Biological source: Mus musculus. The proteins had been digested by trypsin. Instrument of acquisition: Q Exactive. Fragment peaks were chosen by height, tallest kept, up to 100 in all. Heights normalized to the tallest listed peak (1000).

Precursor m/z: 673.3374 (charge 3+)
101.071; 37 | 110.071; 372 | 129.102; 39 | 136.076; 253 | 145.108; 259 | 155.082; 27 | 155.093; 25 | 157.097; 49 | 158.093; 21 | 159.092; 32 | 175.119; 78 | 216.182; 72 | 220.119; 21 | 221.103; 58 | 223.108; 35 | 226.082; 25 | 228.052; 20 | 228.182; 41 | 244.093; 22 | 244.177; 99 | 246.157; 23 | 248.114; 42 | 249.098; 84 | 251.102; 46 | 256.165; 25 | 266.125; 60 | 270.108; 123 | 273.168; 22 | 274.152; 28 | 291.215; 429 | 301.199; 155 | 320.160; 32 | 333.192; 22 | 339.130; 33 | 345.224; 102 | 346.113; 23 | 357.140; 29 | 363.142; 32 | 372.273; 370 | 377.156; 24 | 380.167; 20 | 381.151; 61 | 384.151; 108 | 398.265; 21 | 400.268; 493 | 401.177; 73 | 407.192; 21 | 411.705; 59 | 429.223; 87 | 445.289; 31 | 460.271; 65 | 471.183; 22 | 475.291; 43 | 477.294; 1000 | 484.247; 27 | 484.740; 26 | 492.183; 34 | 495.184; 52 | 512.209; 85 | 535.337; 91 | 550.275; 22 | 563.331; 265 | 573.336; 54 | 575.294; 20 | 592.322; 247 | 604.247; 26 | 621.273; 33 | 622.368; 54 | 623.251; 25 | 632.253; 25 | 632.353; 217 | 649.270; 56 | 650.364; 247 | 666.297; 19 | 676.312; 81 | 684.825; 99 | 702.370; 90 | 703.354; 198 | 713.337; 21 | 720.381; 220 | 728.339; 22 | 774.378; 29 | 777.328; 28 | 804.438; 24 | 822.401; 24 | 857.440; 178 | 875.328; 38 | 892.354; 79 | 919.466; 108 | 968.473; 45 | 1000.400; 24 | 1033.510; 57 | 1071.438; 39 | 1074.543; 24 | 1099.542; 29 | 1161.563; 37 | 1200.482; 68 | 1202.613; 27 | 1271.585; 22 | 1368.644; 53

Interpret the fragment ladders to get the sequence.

The precursor at m/z 673.3374, charge 3+, has a neutral mass of 2016.990 Da.

In the y series, reading runs from the C-terminus and begins at water plus a proton (19.018):
y1 291.215: +272.197 = K(+144.10)
y2 477.294: +186.079 = W
y3 592.322: +115.028 = D
y4 720.381: +128.059 = Q
y5 857.440: +137.059 = H
y7 1099.542: +242.102 = a gap, perhaps N + Q
y9 1271.585: +172.043 = a gap, perhaps D + G
y10 1368.644: +97.059 = P
Gap from the last y ion to MH+: 649.35 = a stretch of undetermined residues

b ladder, starting at 1.007 for a proton, read from the N-terminus:
b1 244.177: +243.170 = V with the terminal +144.10
b2 301.199: +57.022 = G
b3 400.268: +99.069 = V
b4 563.331: +163.063 = Y
b5 650.364: +87.033 = S
b7 804.438: +154.074 = a gap, perhaps G + P
b8 919.466: +115.028 = D
b9 1033.510: +114.044 = N
b10 1161.563: +128.053 = Q

From b 804.438, y 1271.585 and the neutral mass: 57.02 = G

The peptide matched here is [iTRAQ4plex]-VGVYSPGDNQHQDWK[iTRAQ4plex]; its mass is calculated as 2016.990 Da.

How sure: 99%
Peaks accounted for: 101.071 -> immonium Q | 110.071 -> immonium H | 129.102 -> internal GV-CO | 136.076 -> immonium Y | 145.108 -> tag ion | 155.082 -> internal PG | 157.097 -> internal GV | 159.092 -> immonium W | 216.182 -> a1 | 223.108 -> internal YS-CO | 244.093 -> internal QD | 244.177 -> b1 | 251.102 -> internal YS | 266.125 -> internal QH | 270.108 -> internal PGD | 291.215 -> y1 | 301.199 -> b2 | 320.160 -> internal GVY | 357.140 -> internal SPGD | 372.273 -> a3 | 380.167 -> internal NQH | 381.151 -> internal HQD | 384.151 -> internal PGDN | 400.268 -> b3 | 407.192 -> internal GVYS | 429.223 -> y5²⁺ | 460.271 -> y2-NH3 | 477.294 -> y2 | 484.247 -> y6-H2O²⁺ | 484.740 -> y6-NH3²⁺ | 512.209 -> internal PGDNQ | 535.337 -> a4 | 550.275 -> y7²⁺ | 563.331 -> b4 | 575.294 -> y3-NH3 | 592.322 -> y3 | 622.368 -> a5 | 632.353 -> b5-H2O | 649.270 -> internal PGDNQH | 650.364 -> b5 | 676.312 -> y10-NH3²⁺ | 684.825 -> y10²⁺ | 702.370 -> y4-H2O | 703.354 -> y4-NH3 | 720.381 -> y4 | 728.339 -> y11²⁺ | 804.438 -> b7 | 857.440 -> y5 | 919.466 -> b8 | 968.473 -> y6-NH3 | 1033.510 -> b9 | 1099.542 -> y7 | 1161.563 -> b10 | 1271.585 -> y9 | 1368.644 -> y10